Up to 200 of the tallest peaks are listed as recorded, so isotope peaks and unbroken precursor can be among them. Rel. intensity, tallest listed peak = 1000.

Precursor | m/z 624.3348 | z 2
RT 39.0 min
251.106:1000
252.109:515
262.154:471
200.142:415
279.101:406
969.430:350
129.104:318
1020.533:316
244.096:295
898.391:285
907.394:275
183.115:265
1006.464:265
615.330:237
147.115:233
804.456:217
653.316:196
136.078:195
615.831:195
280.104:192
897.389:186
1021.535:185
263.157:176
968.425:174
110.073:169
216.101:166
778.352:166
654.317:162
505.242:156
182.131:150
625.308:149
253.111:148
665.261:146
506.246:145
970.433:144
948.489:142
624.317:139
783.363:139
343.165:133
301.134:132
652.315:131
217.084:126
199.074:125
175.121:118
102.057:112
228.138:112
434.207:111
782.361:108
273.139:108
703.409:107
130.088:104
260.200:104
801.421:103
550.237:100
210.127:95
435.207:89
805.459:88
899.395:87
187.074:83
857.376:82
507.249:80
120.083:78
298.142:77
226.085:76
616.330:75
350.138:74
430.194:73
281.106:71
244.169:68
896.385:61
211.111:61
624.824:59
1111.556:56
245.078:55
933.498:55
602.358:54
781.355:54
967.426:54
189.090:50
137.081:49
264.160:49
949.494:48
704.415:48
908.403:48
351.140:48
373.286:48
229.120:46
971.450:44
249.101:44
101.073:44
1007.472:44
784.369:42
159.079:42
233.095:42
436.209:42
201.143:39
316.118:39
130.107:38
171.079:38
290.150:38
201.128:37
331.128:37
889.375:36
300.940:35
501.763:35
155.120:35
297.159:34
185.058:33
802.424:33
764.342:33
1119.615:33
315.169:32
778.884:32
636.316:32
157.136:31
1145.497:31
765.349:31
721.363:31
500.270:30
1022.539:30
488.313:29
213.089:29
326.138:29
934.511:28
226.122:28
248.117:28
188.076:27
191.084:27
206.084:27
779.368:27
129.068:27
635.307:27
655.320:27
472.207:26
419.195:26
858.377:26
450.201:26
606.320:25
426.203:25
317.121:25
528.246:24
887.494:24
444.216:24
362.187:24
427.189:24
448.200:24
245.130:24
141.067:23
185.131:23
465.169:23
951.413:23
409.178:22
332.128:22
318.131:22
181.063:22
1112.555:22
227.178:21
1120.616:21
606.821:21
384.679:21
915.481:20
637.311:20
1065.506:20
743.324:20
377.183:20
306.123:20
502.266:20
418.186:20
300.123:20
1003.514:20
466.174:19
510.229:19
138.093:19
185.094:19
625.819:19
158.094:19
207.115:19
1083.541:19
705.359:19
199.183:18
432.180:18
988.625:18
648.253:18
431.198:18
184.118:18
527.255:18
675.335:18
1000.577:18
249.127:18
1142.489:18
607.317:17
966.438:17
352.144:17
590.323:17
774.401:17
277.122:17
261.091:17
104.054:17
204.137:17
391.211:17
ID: QVSETTNDLLK
Probability: 99%
Mods: none; Elemental formula: C52H90N14O21; Calculated monoisotopic mass: 1246.6405 Da; Matched intensity: 25%
Matched peaks: a1 101.073 | imm E 102.057 | y1-H2O 129.104 | y1-NH3 130.088 | y1-H2O 13C 130.107 | y1 147.115 | a2 200.142 | a2 13C 201.143 | b2-H2O 210.127 | b2-NH3 211.111 | b2 228.138 | y2 260.200 | b3-H2O 297.159 | b3-NH3 298.142 | int. SET-H2O 300.123 | b3 315.169 | int. SET 318.131 | int. TND 331.128 | int. NDL 343.165 | y3 373.286 | b4-H2O 426.203 | b4-NH3 427.189 | int. TTND 432.180 | b4 444.216 | y4 488.313 | y9-H2O²⁺ 501.763 | y9-H2O²⁺ 13C 502.266 | b5-H2O 527.255 | y5 602.358 | p-H2O²⁺ 615.330 | p-H2O²⁺ 13C 615.831 | p-H2O²⁺ 13C2 616.330 | y6 703.409 | y6 13C 704.415 | b7-NH3 743.324 | y7 804.456 | y7 13C 805.459 | b8-H2O 857.376 | b8-H2O 13C 858.377 | y8-H2O 915.481 | y8 933.498 | b9-NH3 971.450 | y9-NH3 1003.514 | y9 1020.533 | y9 13C 1021.535 | y9 13C2 1022.539 | b10-H2O 1083.541
Likely also present: DYADEFAGDSR (2+, m/z 623.26): y1 175.121 | y2 262.154 | b2 279.101 | b3 350.138 | y3 377.183 | y4 434.207 | b4 465.169 | y5 505.242 | y6 652.315 | y7 781.355 | y8 896.385 | y9 967.426

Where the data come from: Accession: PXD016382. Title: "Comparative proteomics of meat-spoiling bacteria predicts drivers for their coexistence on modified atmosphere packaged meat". Experimental condition: material: bacterial cells; medium: meat simulation medium; time: exponential growth phase. Digestion protease: trypsin. Peptides were fragmented with HCD and the spectra were recorded on Q Exactive HF-X.